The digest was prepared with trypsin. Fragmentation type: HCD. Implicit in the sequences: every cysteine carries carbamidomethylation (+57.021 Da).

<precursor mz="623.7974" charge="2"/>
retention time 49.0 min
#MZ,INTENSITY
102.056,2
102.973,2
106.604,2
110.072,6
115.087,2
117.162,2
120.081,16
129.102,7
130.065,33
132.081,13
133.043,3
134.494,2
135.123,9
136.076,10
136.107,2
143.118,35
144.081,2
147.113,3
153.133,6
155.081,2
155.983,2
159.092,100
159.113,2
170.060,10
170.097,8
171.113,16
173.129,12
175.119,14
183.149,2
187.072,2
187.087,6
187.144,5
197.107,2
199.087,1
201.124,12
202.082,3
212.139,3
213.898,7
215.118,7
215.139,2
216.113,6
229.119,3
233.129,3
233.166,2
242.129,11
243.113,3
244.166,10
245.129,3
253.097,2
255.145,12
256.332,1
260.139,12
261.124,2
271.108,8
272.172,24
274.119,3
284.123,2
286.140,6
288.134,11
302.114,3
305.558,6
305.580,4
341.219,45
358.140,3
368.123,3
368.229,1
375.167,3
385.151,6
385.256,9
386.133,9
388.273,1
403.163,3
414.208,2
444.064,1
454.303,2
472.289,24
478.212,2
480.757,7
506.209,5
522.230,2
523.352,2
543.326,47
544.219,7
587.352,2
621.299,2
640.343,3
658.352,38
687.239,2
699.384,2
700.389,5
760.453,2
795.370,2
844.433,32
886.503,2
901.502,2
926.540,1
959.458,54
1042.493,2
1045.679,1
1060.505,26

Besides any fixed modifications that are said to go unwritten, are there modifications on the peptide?
Modifications to report: none.

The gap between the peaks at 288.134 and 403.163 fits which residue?
Measured gap 115.029 versus residue mass 115.027: a match to aspartate (D).

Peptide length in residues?
Peptide length = 10 residues.

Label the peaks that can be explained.
175.119 [y_1+] | 272.172 [y_2+] | 385.256 [y_3+] | 472.289 [y_4+] | 543.326 [y_5+] | 658.352 [y_6+] | 844.433 [y_7+] | 959.458 [y_8+] | 1060.505 [y_9+] | 288.134 [b_2+] | 403.163 [b_3+] | 255.145 [y_2-NH3+] | 368.229 [y_3-NH3+] | 640.343 [y_6-H2O+] | 414.208 [y_7-NH3++] | 1042.493 [y_9-H2O+] | 385.151 [b_3-H2O+] | 260.139 [a_2+] | 375.167 [a_3+] | 173.129 [internal SL-CO] | 187.072 [internal DA] | 201.124 [internal SL] | 274.119 [internal DW-CO] | 302.114 [internal DW] | 159.092 [imm W]

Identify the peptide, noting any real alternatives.
WTDWDASLPR
Estimated probability: 99%

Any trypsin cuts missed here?
The peptide contains none.

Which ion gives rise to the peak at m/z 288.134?
The peak at m/z 288.134 is assigned to b_2+, which represents the first 2 residues (WT), charge 1+.

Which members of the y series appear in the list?
y1, y2, y3, y4, y5, y6, y7, y8 and y9.

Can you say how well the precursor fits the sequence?
Against the calculated m/z of 623.7962, the error is +1.9 ppm.